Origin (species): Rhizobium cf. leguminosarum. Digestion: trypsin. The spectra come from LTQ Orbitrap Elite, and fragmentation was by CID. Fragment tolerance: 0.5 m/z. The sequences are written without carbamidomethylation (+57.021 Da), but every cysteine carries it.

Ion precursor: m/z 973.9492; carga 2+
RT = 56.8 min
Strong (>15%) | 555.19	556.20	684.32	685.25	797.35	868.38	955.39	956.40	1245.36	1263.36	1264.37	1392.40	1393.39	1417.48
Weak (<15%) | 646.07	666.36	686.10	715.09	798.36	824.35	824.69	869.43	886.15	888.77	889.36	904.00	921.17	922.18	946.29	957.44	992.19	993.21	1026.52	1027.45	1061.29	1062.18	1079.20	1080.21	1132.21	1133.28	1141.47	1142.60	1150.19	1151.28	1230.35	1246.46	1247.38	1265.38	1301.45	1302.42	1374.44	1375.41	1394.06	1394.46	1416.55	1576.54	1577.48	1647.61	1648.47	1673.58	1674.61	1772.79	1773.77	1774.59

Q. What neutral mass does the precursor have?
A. Taking the proton mass 1.00728 off the m/z and then multiplying by 2 gives 1945.884 Da.

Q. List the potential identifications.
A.
1. VAEACDCDASAIEPAIVR: 99%

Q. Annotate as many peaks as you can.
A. 555.19: y5+; 556.20: y5+ isotope; 646.07: b6+; 666.36: y6-H2O+; 684.32: y6+; 685.25: y6+ isotope; 797.35: y7+; 798.36: y7+ isotope; 824.35: y15++; 868.38: y8+; 869.43: y8+ isotope; 888.77: y16++; 921.17: b8+; 922.18: b8+ isotope; 955.39: y9+; 956.40: y9+ isotope; 992.19: b9+; 993.21: b9+ isotope; 1026.52: y10+; 1061.29: b10-H2O+; 1062.18: b10-H2O+ isotope; 1079.20: b10+; 1080.21: b10+ isotope; 1132.21: b11-H2O+; 1141.47: y11+; 1150.19: b11+; 1151.28: b11+ isotope; 1245.36: b12-H2O+; 1246.46: b12-H2O+ isotope; 1263.36: b12+; 1264.37: b12+ isotope; 1301.45: y12+; 1302.42: y12+ isotope; 1374.44: b13-H2O+; 1375.41: b13-H2O+ isotope; 1392.40: b13+; 1393.39: b13+ isotope; 1416.55: y13+; 1576.54: y14+; 1577.48: y14+ isotope; 1647.61: y15+; 1648.47: y15+ isotope; 1673.58: b16+; 1674.61: b16+ isotope; 1772.79: b17+; 1773.77: b17+ isotope

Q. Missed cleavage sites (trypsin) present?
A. The peptide contains none.